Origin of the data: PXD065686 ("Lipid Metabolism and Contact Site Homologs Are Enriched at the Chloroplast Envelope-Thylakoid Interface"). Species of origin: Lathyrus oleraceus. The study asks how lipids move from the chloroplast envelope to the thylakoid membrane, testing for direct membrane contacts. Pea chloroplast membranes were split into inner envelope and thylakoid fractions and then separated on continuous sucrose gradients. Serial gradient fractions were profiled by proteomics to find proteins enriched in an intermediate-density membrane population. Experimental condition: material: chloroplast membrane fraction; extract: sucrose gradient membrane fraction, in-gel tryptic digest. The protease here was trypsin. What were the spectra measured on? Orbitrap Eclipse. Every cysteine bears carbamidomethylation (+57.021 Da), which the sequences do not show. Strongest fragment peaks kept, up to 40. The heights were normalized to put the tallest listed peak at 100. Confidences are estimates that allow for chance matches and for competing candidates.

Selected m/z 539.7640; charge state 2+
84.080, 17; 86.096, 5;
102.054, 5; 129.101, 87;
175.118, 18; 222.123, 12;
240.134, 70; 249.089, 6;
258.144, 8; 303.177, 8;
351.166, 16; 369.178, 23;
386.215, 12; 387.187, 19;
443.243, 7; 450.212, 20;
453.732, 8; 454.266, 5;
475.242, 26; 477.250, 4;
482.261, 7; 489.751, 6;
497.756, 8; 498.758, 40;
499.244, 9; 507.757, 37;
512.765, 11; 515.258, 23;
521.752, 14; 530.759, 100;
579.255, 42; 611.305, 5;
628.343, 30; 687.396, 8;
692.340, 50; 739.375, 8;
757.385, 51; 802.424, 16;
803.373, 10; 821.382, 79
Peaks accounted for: 530.759 = precursor-H2O^2, 821.382 = y6, 240.134 = b2-H2O, 757.385 = y6-CH4SO, 692.340 = y5, 579.255 = y4, 628.343 = y5-CH4SO, 475.242 = y7^2, 515.258 = y4-CH4SO, 369.178 = b3-H2O, 450.212 = y3, 387.187 = b3, 175.118 = y1, 84.080 = immonium K-NH3, 386.215 = y3-CH4SO, 803.373 = y6-H2O, 258.144 = b2, 303.177 = y2, 482.261 = b4-H2O, 443.243 = y7-CH4SO^2, 102.054 = a1, 86.096 = immonium L/I, 611.305 = b5-H2O
Peptide candidates:
* EKELEM(ox)QR (firm, 99%)
Monoisotopic mass: 1077.5125 Da
Mass error: +0.9 ppm
Share of listed intensity explained: 68%
Bond coverage: 7 of 7
Protein match: Elongation factor Ts, mitochondrial (EFTS, A0A9D4YQ80)
Protein positions: 959-966
Residues whose order the peaks leave open: none